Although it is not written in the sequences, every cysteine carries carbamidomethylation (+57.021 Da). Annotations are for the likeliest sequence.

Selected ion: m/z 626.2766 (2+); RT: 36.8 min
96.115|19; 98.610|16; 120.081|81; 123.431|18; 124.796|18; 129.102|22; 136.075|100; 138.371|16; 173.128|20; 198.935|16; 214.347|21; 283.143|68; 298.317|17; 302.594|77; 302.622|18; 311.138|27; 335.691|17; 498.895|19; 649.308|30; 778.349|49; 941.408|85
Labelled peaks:
120.081	immonium F
136.075	immonium Y
283.143	a2
311.138	b2
649.308	y5
778.349	y6
941.408	y7
Interpretation: FYYECSNLR
Assignment confidence: probable, 90%
Formula: C56H78N14O17S; Calculated mass: 1250.5390 Da; Precursor mass error: -0.3 ppm; Backbone bonds with an ion: 3 of 8; Taxon: Aspergillus brasiliensis; Order taken from the database: F1-Y2, C5-R9

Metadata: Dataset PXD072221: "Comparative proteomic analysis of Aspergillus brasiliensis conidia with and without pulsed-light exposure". Species sampled: Aspergillus brasiliensis CBS 101740. Sample conditions: strain: CBS 101740; material: conidia; treatment: untreated control; dose: 0 J/cm2. The protease here was trypsin. Instrument for these spectra: Q Exactive HF.